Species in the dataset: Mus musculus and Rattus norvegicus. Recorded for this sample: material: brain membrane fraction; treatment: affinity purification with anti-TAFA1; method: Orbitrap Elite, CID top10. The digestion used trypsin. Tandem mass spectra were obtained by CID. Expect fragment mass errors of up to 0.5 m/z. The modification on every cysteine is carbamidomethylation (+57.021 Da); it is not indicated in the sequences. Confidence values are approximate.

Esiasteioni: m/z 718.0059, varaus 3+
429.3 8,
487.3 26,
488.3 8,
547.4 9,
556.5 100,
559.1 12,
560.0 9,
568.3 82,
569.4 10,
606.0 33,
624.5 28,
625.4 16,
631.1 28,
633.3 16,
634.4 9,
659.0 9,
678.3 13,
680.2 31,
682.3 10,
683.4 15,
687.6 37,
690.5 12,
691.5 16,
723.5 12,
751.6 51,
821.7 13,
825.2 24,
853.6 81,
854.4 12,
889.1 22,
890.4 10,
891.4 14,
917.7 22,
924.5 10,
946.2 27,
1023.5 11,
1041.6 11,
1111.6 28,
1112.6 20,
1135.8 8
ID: GGFGGAGM(ox)GAYVPSGFVHPQSR
Est. probability: 0.99
Competing matches: none found
PTMs: oxidation on M8
Chemical formula: C95H138N28O28S
Mass error: +0.1 ppm
Source protein: Rho GTPase-activating protein 32 (Arhgap32, Q811P8)
Protein positions: 2040-2061
Species: Mus musculus
Order not fixed by the main ion series: F3-G4, G9-A10, P13-F16, P19-R22
Assigned peaks:
429.3 8 (b6-H2O),
487.3 26 (y4),
488.3 8 (y4 13C),
547.4 9 (none),
556.5 100 (y10²⁺),
559.1 12 (none),
560.0 9 (none),
568.3 82 (none),
569.4 10 (none),
606.0 33 (y11²⁺),
624.5 28 (y5),
625.4 16 (none),
631.1 28 (none),
633.3 16 (none),
634.4 9 (none),
659.0 9 (none),
678.3 13 (none),
680.2 31 (y20³⁺),
682.3 10 (none),
683.4 15 (none),
687.6 37 (y12²⁺),
690.5 12 (none),
691.5 16 (none),
723.5 12 (y6),
751.6 51 (y14²⁺),
821.7 13 (none),
825.2 24 (y15²⁺),
853.6 81 (y16²⁺),
854.4 12 (none),
889.1 22 (y17²⁺),
890.4 10 (none),
891.4 14 (none),
917.7 22 (y18²⁺),
924.5 10 (b11-H2O),
946.2 27 (y19²⁺ or b20²⁺),
1023.5 11 (b12-H2O),
1041.6 11 (b12),
1111.6 28 (y10),
1112.6 20 (y10 13C),
1135.8 8 (none)